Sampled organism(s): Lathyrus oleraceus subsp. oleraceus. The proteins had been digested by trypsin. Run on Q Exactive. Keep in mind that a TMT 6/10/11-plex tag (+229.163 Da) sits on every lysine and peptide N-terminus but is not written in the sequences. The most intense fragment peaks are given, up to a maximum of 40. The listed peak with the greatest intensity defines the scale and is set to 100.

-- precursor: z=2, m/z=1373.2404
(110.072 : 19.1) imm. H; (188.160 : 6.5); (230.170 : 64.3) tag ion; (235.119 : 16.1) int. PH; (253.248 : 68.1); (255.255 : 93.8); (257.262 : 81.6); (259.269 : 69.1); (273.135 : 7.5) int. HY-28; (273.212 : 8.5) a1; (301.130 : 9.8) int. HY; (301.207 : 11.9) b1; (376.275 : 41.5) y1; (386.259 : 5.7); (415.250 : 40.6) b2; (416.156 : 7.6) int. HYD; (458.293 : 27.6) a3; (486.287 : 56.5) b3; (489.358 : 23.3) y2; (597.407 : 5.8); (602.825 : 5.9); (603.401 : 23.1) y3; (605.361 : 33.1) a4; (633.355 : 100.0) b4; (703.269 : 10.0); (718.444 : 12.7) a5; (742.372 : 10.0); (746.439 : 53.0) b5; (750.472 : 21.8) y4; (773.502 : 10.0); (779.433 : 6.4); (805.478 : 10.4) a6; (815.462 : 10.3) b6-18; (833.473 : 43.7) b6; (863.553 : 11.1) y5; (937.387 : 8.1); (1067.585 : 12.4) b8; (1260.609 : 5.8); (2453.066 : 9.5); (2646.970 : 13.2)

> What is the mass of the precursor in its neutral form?
It comes to 2744.466 Da, via (m/z − 1.00728) × 2.

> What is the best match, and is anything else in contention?
* ANAFLSPHHYDSEAILFNIK	very high

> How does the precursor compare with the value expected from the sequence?
The calculated m/z equals 1373.2419; accordingly, the error equals -1.1 ppm.